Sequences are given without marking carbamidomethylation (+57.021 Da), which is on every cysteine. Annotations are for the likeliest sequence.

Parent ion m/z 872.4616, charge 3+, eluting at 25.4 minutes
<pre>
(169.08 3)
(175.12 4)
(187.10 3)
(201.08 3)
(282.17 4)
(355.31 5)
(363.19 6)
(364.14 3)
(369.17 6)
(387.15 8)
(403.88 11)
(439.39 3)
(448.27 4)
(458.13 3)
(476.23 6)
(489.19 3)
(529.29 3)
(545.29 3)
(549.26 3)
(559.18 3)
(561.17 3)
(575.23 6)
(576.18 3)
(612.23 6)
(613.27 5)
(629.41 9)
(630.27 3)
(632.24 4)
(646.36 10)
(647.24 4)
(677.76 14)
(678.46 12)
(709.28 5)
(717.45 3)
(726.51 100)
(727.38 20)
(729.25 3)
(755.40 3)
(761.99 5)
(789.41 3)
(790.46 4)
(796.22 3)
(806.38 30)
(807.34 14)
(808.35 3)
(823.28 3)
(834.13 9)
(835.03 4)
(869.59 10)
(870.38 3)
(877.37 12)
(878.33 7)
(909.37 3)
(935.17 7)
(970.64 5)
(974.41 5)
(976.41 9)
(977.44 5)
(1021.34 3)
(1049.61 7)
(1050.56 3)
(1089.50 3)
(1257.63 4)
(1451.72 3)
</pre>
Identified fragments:
175.12	y1 +R
612.23	y5
709.28	y6 +P
355.31	y6++
806.38	y7 +P
403.88	y7++
877.37	y8 +A
976.41	y9 +V
1089.50	y10 +I
545.29	y10++
1257.63	y12 +PA
629.41	y12++
677.76	y13++ +P
1451.72	y14 +P
726.51	y14++
761.99	y15++ +A
790.46	y16++ +G
834.13	y17++ +S
869.59	y18++ +A
935.17	y19++ +M
970.64	y20++ +A
1049.61	y22++ +GT
187.10	b2 +VS
575.23	b6
789.41	y7-NH3
169.08	b2-H2O
282.17	b3-H2O
729.25	b8-H2O
576.18	b6 isotope
807.34	y7 isotope
977.44	y9 isotope
Putative peptide: VSISMGTAMASGAPPPAIVAPPPKPDR
Posterior probability: 99%
Alternative assignments: none
Monoisotopic mass: 2614.3611 Da
Mass error: +0.7 ppm
Intensity explained: 66%
Cleavages seen: 19 of 26
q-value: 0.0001
Precursor neutral mass: 2614.363 Da
Order taken from the database: V1-S2, I3-M5, P16-A17, P23-D26

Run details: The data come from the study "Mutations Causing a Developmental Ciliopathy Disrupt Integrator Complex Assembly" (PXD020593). Organisms in this study: Drosophila melanogaster and Homo sapiens. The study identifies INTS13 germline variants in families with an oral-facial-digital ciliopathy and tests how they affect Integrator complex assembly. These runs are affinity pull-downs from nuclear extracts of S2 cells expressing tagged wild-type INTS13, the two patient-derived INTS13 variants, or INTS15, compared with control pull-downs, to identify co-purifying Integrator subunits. Enzyme: trypsin. Recorded on Orbitrap Fusion. Fragment tolerance: 0.5 m/z.